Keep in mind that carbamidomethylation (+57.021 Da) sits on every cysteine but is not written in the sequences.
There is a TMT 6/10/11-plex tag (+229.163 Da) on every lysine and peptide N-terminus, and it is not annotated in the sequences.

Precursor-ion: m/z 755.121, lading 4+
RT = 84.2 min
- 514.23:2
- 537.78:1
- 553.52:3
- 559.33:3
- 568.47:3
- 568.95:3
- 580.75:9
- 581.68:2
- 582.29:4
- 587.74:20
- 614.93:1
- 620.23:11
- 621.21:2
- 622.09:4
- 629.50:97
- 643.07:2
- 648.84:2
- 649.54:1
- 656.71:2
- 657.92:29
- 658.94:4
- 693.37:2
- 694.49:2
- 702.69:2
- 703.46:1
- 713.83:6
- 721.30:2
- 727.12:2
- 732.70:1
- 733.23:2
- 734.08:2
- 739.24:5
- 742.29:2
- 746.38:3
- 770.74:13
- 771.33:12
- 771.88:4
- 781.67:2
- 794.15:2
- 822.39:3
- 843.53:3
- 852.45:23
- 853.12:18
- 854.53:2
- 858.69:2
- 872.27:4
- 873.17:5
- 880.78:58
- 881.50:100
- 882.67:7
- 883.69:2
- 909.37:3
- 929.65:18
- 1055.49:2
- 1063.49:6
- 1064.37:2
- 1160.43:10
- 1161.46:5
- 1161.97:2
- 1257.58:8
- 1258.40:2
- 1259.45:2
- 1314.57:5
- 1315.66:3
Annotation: 822.39 y7; 909.37 y8 +S; 1063.49 y10 +PG; 1160.43 y11 +P; 580.75 y11(2+); 1257.58 y12 +P; 629.50 y12(2+); 1314.57 y13 +G; 657.92 y13(2+); 739.24 y14(2+) +Y; 713.83 b11(2+); 770.74 b12(2+) +N; 852.45 b13(2+) +Y; 880.78 b14(2+) +G; 929.65 b15(2+) +P; 843.53 b13-18(2+); 1064.37 y10 13C; 1161.46 y11 13C; 1258.40 y12 13C; 1315.66 y13 13C
Best match: DLGITHFDLANNYGPPPGSAEENFGR
ID confidence: strong, 90%
Other contenders: none
Mods: only the fixed ones | Monoisotopic mass: 3016.4518 Da | Bonds covered: 8 of 25 | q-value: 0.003 | Taxon: Escherichia coli | Neutral mass: 3016.455 Da | Specificity: one end was not made by the enzyme

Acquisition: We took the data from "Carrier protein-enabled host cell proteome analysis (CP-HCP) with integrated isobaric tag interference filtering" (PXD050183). Organism(s): Escherichia coli. Experimental condition: strain: DH5-alpha; material: cell lysate digest; medium: LB broth. Digestion: trypsin. Acquisition: CID on Orbitrap Fusion. The fragment scans are low resolution (about ±0.5 m/z).